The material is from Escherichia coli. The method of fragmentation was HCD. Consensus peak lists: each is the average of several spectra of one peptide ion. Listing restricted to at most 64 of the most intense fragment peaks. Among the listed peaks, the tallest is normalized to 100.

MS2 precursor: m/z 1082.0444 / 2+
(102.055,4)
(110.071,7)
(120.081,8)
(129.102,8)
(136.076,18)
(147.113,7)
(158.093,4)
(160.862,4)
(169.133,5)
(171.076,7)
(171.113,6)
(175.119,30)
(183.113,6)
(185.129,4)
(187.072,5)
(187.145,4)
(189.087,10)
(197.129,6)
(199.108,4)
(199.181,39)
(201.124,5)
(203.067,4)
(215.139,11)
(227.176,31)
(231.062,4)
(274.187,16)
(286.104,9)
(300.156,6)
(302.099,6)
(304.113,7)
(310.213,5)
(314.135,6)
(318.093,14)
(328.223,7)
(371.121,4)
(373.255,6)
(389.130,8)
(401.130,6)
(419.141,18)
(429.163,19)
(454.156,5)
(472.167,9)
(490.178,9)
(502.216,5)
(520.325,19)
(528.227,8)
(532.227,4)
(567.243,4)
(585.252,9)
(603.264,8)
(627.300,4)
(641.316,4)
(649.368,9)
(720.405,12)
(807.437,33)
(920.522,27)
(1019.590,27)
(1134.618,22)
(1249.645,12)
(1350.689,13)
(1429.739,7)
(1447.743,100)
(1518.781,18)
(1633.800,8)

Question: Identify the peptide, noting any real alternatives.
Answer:
* LLTSDDAPTDDVLSAEFVVR (firm, 99%)

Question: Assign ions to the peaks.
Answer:
  102.055 imm(E)
  120.081 imm(F)
  158.093 y1-17
  171.076 internal TS-18
  171.113 internal PT-28
  175.119 y1
  183.113 internal LS-18
  187.072 internal DA
  187.145 internal LT-28
  189.087 internal TS
  197.129 internal LT-18
  199.108 internal PT
  199.181 a2
  201.124 internal LS
  203.067 internal SD
  215.139 internal LT
  227.176 b2
  231.062 internal DD
  274.187 y2
  286.104 internal TSD-18
  302.099 internal DDA
  304.113 internal TSD
  310.213 b3-18
  314.135 internal PTD
  318.093 internal SDD
  328.223 b3
  373.255 y3
  389.130 internal SDDA
  419.141 internal TSDD
  429.163 internal PTDD
  520.325 y4
  528.227 internal PTDDV
  627.300 b6-18
  641.316 internal PTDDVL
  649.368 y5
  720.405 y6
  807.437 y7
  920.522 y8
  1019.590 y9
  1134.618 y10
  1249.645 y11
  1350.689 y12
  1429.739 y13-18
  1447.743 y13
  1518.781 y14
  1633.800 y15

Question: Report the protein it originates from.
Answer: Multiphosphoryl transfer protein (fruB, P69811), residues 274 to 293.

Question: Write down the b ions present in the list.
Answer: b2 and b3.

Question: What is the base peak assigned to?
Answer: m/z 1447.743 is identified as y13, representing the last 13 residues (PTDDVLSAEFVVR), charge 1+.

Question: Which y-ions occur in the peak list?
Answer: y1, y2, y3, y4, y5, y6, y7, y8, y9, y10, y11, y12, y13, y14 and y15.